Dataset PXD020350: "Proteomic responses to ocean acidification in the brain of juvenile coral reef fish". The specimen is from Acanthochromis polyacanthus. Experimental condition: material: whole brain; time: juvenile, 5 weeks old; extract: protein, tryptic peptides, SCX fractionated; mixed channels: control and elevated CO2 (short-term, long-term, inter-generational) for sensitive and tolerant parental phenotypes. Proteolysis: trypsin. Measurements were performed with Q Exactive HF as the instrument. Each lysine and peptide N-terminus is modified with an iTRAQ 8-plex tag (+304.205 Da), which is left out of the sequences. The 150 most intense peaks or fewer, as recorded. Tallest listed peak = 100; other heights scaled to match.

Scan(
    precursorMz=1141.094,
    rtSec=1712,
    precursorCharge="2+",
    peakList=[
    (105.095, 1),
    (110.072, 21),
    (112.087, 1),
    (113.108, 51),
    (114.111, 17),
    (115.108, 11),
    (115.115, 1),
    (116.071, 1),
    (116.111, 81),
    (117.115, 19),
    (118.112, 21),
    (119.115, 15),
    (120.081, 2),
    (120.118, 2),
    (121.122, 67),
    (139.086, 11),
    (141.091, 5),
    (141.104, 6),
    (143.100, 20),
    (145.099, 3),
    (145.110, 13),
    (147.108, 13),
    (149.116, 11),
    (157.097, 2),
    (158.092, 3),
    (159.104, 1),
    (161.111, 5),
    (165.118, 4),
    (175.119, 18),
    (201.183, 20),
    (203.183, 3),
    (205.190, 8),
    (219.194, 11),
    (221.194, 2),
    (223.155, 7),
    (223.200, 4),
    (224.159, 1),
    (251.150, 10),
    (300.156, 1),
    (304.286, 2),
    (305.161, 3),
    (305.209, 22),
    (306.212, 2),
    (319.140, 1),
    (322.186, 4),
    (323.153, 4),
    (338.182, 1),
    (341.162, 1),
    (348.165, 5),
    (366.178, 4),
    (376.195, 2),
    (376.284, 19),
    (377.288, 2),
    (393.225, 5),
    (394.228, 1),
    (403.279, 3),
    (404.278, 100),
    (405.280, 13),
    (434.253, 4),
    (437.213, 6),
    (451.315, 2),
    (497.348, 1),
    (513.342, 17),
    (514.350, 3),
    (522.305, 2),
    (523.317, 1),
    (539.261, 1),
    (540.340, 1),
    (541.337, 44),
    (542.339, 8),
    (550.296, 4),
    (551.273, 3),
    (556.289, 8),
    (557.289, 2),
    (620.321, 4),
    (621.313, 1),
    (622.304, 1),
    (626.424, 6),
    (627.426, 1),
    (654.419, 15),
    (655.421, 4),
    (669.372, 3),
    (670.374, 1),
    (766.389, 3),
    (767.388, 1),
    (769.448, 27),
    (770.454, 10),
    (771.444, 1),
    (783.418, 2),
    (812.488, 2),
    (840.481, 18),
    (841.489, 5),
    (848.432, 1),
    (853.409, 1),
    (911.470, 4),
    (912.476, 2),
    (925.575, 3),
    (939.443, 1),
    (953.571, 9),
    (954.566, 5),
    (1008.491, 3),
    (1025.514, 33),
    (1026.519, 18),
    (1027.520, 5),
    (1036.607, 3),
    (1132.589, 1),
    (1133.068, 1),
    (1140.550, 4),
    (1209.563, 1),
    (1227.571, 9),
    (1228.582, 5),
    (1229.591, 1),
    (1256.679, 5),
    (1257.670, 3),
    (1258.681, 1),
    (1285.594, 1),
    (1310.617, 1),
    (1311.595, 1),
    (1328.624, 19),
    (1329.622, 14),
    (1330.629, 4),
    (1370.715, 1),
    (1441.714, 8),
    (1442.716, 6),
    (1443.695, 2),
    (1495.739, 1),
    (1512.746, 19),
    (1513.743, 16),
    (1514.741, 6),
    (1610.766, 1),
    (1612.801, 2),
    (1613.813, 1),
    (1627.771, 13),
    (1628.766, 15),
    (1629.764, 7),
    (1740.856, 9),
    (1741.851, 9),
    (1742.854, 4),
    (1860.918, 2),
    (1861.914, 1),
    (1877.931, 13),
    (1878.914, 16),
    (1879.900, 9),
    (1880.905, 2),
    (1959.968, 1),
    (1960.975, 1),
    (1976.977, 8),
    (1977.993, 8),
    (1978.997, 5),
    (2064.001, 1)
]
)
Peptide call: VHLDAITSDNAGNIYAFR
P(correct): 0.99
Modified residues: only the fixed ones
Elemental formula: C94[13C]7H157N28[15N]O31
Monoisotopic mass: 2280.1805 Da
Cleavages seen: 15 of 17
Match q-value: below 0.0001
Protein: Hemopexin (A0A3Q1EJR0)
Protein positions: 273-290
Stretches of unproven order: S8-D9, A11-G12
Assigned peaks:
404.278	b1
116.111	reporter ion
121.122	reporter ion
113.108	reporter ion
541.337	b2
1025.514	y9
769.448	b4
110.072	H immonium
118.112	reporter ion
117.115	reporter ion
376.284	a1
1328.624	y12
1512.746	y14
175.119	y1
1026.519	y9 isotope
840.481	b5
513.342	a2
114.111	reporter ion
1513.743	y14 isotope
654.419	b3
119.115	reporter ion
1628.766	y15 isotope
1329.622	y12 isotope
1627.771	y15
405.280	b1 isotope
1877.931	y17
115.108	reporter ion
251.150	internal HL
770.454	b4 isotope
1740.856	y16
1227.571	y11
1741.851	y16 isotope
953.571	b6
542.339	b2 isotope
556.289	y4
1441.714	y13
223.155	internal HL-CO
1629.764	y15 2nd isotope
1514.741	y14 2nd isotope
626.424	a3
437.213	internal HLDA
1442.716	y13 isotope
954.566	b6 isotope
841.489	b5 isotope
1228.582	y11 isotope
1256.679	b9
1027.520	y9 2nd isotope
393.225	y3
366.178	internal HLD
322.186	y2
1330.629	y12 2nd isotope
1742.854	y16 2nd isotope
911.470	y8
655.421	b3 isotope
514.350	a2 isotope
669.372	y5
305.161	y2-NH3
1008.491	y9-NH3
158.092	y1-NH3
1036.607	b7-H2O
925.575	a6
766.389	y6-NH3
812.488	a5
557.289	y4 isotope
120.118	reporter ion
377.288	a1 isotope
783.418	y6
912.476	y8 isotope
376.195	y3-NH3
1612.801	b13
1610.766	y15-NH3
670.374	y5 isotope
627.426	a3 isotope
1311.595	y12-NH3
112.087	R-NH3 immonium
767.388	y6-NH3 isotope
539.261	y4-NH3
1229.591	y11 2nd isotope
394.228	y3 isotope
1495.739	y14-NH3
300.156	internal LDA
1209.563	y11-H2O
1310.617	y12-H2O
115.115	reporter ion
1613.813	b13 isotope
1132.589	precursor-NH3++
224.159	internal HL-CO isotope
1370.715	b10